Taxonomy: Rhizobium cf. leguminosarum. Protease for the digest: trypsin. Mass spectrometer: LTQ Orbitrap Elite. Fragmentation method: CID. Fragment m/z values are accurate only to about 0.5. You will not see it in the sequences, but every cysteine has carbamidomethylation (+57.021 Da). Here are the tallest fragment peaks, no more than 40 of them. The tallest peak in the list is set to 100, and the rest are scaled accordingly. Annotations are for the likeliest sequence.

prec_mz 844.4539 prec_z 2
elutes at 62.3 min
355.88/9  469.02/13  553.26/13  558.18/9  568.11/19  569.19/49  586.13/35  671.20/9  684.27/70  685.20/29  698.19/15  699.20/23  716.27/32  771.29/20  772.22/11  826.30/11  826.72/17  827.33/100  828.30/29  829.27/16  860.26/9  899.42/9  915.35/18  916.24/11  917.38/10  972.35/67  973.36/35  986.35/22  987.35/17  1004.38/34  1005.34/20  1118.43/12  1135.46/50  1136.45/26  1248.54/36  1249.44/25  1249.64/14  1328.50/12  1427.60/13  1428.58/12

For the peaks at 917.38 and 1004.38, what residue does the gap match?
The residue matching the gap of 87.00 is serine (S), residue mass 87.03.

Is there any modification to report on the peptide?
No.

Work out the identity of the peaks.
684.27: y7, 771.29: y8, 828.30: y9, 915.35: y10, 972.35: y11, 1135.46: y12, 568.11: y12^2+, 1248.54: y13, 553.26: b6, 716.27: b7, 860.26: b9, 917.38: b10, 1004.38: b11, 1328.50: b15, 1427.60: b16, 569.19: y6-H2O, 1118.43: y12-NH3, 698.19: b7-H2O, 699.20: b7-NH3, 899.42: b10-H2O, 986.35: b11-H2O, 685.20: y7 13C, 772.22: y8 13C, 829.27: y9 13C, 916.24: y10 13C, 973.36: y11 13C, 987.35: b11-H2O 13C, 1005.34: b11 13C, 1136.45: y12 13C, 1249.44: y13 13C, 1428.58: b16 13C

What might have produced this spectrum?
GPVSVLYGSGSPGGLVNK
Posterior probability: 0.99

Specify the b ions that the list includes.
b6, b7, b9, b10, b11, b15 and b16.

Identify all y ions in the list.
y7, y8, y9, y10, y11, y12 and y13.

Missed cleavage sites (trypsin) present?
Zero missed sites.

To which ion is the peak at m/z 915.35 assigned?
mz=915.35; ion=y10; description=the last 10 residues (SGSPGGLVNK), charge 1+